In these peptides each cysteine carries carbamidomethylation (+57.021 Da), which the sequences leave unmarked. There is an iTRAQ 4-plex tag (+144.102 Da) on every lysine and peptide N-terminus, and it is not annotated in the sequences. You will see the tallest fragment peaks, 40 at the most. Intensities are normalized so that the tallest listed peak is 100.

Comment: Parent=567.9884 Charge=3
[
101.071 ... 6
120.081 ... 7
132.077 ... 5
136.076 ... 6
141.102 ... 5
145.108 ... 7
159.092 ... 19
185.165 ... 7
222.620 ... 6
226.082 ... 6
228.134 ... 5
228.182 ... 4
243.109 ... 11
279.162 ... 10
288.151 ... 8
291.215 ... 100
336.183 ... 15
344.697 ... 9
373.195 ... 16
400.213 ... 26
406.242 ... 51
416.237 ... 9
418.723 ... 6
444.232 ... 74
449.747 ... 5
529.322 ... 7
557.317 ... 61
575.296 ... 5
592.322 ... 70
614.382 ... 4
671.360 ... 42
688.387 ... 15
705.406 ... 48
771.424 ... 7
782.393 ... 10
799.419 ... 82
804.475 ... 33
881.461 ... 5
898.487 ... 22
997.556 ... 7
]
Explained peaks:
y1: 291.215
y2: 406.242
y3: 592.322
y4: 705.406
y5: 804.475
b2: 373.195
b3: 444.232
b4: 557.317
b5: 671.360
b6: 799.419
b7: 898.487
b8: 997.556
y3-NH3: 575.296
y3-NH3 2+: 288.151
y4-NH3 2+: 344.697
b6-NH3: 782.393
b7-NH3: 881.461
a3: 416.237
a4: 529.322
a6: 771.424
int. LN: 228.134
int. NQ: 243.109
imm Q: 101.071
imm W: 159.092
intact tag: 145.108
Possible sequences: {"NNALNQVVLWDK": "firm"}
Mods: only the fixed ones
Formula: C71[13C]6H124N20[15N]2O21
Theoretical neutral mass: 1700.9453 Da
Intensity explained: 85%
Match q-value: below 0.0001
Protein: Signal peptidase complex subunit 3 (Spcs3, Q6ZWQ7)
Protein positions: 97-108
Precursor neutral mass: 1700.943 Da
Order not shown by the fragments: N1-N2

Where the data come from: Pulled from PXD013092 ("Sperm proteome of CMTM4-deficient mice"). The sample material stems from Mus musculus. The sample: material: sperm; itraq mix: Cmtm4 knockout and wild type. Proteins were cut into peptides with trypsin. What were the spectra measured on? Q Exactive.